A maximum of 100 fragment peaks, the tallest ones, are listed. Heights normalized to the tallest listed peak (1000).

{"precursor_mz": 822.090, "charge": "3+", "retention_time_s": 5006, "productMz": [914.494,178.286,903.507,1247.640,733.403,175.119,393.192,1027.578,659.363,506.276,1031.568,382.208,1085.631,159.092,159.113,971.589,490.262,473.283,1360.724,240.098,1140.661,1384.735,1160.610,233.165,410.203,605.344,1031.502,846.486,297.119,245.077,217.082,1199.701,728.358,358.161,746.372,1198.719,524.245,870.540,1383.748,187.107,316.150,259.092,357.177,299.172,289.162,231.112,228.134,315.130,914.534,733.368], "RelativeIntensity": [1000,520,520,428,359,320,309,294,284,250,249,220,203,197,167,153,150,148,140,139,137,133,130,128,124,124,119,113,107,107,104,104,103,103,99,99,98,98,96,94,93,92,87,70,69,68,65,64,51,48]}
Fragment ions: 175.119 = y1 +R | 393.192 = y3 +SM | 506.276 = y4 +L | 605.344 = y5 +V | 733.403 = y6 +Q | 846.486 = y7 +I | 903.507 = y8 +G | 1031.568 = y9 +Q | 1160.610 = y10 +E | 1247.640 = y11 +S | 1360.724 = y12 +L | 315.130 = b3 +EQG | 728.358 = b7 | 240.098 = b2-H2O | 297.119 = b3-H2O | 410.203 = b4-H2O | 524.245 = b5-H2O | 299.172 = internal-QGI | 490.262 = internal-FTQL
Likeliest peptide: EQGINSVFTQLSEQGIQVLSMR, 99%
Modifications: none
Elemental formula: C105H174N30O36S
Intensity explained: 42%
Bonds covered: 13 of 21
Neutral mass: 2463.248 Da

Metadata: Source organism: Escherichia coli. Sample conditions: run type: fraction series; strain: K12; material: affinity pull-down eluate from cell lysate; genotype: SPA-tagged nusG; treatment: anti-FLAG pull-down, bait NusG; extract: sulfo-SDA crosslinked tryptic peptides, peptide size exclusion fraction; fraction: SEC fraction 08. Protein digestion was performed with trypsin. The data come from Orbitrap Fusion Lumos.